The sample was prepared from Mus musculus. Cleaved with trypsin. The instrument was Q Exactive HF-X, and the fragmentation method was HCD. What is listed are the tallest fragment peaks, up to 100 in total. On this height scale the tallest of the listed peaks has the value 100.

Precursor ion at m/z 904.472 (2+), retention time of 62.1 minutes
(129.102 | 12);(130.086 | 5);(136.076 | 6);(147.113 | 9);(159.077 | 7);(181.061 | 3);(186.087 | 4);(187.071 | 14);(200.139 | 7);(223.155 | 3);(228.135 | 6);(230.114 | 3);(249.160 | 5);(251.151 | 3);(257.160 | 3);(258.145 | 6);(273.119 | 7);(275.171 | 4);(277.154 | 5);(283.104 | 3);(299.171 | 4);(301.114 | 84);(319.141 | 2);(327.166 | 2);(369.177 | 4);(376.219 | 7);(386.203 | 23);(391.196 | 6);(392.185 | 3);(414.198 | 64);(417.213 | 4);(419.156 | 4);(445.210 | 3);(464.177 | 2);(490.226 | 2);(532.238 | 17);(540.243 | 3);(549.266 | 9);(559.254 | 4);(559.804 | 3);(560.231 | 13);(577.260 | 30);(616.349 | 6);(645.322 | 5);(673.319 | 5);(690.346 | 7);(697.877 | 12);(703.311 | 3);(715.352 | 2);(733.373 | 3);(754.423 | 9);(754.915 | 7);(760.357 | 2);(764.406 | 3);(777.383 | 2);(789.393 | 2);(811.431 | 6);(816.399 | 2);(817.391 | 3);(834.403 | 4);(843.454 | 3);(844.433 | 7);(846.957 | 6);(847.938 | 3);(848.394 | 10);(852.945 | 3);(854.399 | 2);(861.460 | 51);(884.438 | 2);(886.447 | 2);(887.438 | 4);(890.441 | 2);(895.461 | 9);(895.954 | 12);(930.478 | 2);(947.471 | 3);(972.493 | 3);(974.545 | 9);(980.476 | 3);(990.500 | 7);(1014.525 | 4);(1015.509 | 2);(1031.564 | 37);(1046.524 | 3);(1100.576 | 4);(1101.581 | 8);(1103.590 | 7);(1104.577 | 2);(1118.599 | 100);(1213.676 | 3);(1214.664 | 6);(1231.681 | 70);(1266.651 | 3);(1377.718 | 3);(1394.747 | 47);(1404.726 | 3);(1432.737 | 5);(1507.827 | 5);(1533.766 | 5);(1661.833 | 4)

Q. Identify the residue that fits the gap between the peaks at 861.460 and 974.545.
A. The step is 113.085; leucine or isoleucine (L/I) has residue mass 113.084 and matches it.

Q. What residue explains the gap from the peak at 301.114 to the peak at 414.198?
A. Observed difference: 113.084. Matching residue: leucine or isoleucine (L/I). Residue mass: 113.084.

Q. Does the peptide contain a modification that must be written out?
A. No, nothing to report.

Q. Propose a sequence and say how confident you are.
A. DANLYISGLPRTMTQK [99%]

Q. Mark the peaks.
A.
129.102,y(1)-H2O
130.086,y(1)-NH3
136.076,imm Y
147.113,y(1)
159.077,a(2)
186.087,int AN
187.071,b(2)
200.139,int NL-CO
228.135,int NL
230.114,int TQ
249.160,int LY-CO
257.160,y(2)-H2O
258.145,y(2)-NH3
273.119,a(3)
275.171,y(2)
277.154,int LY
283.104,b(3)-H2O
299.171,int ANL
301.114,b(3)
376.219,y(3)
386.203,a(4)
391.196,int NLY
414.198,b(4)
549.266,a(5)
559.254,b(5)-H2O
559.804,y(10)^2
560.231,b(5)-NH3
577.260,b(5)
616.349,y(11)^2
673.319,b(6)-NH3
690.346,b(6)
697.877,y(12)^2
715.352,int PRTMTQ
754.423,y(13)^2
760.357,b(7)-NH3
764.406,y(6)
777.383,b(7)
834.403,b(8)
843.454,y(7)-H2O
844.433,y(7)-NH3
846.957,y(15)^2
861.460,y(7)
895.461,p-H2O^2
895.954,p-NH3^2
974.545,y(8)
1031.564,y(9)
1101.581,y(10)-NH3
1118.599,y(10)
1213.676,y(11)-H2O
1214.664,y(11)-NH3
1231.681,y(11)
1377.718,y(12)-NH3
1394.747,y(12)
1404.726,a(13)
1432.737,b(13)
1507.827,y(13)
1533.766,b(14)
1661.833,b(15)

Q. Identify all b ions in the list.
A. b2, b3, b4, b5, b6, b7, b8, b13, b14 and b15.

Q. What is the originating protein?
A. ELAV-like protein 1 (Elavl1, P70372), residues 105 to 120.